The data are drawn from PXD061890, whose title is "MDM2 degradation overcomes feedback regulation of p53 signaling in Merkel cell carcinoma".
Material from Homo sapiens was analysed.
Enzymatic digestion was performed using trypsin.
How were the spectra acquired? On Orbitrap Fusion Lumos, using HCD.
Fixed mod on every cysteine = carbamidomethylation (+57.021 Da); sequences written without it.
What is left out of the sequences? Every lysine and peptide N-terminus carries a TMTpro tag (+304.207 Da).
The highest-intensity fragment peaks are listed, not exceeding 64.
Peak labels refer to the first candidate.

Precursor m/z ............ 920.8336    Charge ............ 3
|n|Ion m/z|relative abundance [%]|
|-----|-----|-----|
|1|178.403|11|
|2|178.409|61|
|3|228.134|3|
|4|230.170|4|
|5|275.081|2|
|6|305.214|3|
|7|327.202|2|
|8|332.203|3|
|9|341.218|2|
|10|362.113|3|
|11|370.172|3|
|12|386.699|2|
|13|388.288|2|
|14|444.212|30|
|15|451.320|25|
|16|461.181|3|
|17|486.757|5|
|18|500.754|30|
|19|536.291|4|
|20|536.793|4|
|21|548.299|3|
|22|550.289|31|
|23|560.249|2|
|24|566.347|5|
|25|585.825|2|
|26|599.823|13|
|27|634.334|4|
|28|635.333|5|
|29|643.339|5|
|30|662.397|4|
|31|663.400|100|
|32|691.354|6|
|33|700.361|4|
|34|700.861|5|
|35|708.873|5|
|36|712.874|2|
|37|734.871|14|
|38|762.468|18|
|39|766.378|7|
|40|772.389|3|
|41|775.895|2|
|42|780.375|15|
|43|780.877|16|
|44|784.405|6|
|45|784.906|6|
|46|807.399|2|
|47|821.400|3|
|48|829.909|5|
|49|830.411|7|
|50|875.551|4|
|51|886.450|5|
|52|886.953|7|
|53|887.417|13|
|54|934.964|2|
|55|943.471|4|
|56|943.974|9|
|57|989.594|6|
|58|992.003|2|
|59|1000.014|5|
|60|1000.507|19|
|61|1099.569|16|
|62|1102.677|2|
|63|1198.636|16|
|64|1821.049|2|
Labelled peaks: [(451.320, "y1"), (566.347, "y2"), (663.400, "y3"), (332.203, "y3^2"), (762.468, "y4"), (875.551, "y5"), (989.594, "y6"), (1102.677, "y7"), (548.299, "b2"), (635.333, "b3"), (772.389, "b4"), (386.699, "b4^2"), (887.417, "b5"), (444.212, "b5^2"), (1000.507, "b6"), (500.754, "b6^2"), (1099.569, "b7"), (550.289, "b7^2"), (1198.636, "b8"), (599.823, "b8^2"), (643.339, "b9^2"), (700.361, "b10^2"), (780.375, "b11^2"), (829.909, "b12^2"), (886.450, "b13^2"), (943.471, "b14^2"), (1000.014, "b15^2"), (634.334, "b9-18^2"), (691.354, "b10-18^2"), (821.400, "b12-17^2"), (934.964, "b14-17^2"), (228.134, "int IN"), (275.081, "int NC"), (327.202, "int VIN"), (341.218, "int INL"), (362.113, "int SNC"), (461.181, "int VSNC"), (305.214, "whole tag"), (700.861, "b10^2 M+1"), (780.877, "b11^2 M+1"), (830.411, "b12^2 M+1"), (886.953, "b13^2 M+1")]
Proposed peptide: NESHDIVVSNCVINLVPDK
Probability: 0.99
Mods: only the fixed ones; Molecular formula: C107[13C]14H200N28[15N]4O38S; Calculated mass: 2759.4773 Da; Matched intensity: 74%; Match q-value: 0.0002; Taxon: Homo sapiens; Residues whose order the peaks leave open: N1-E2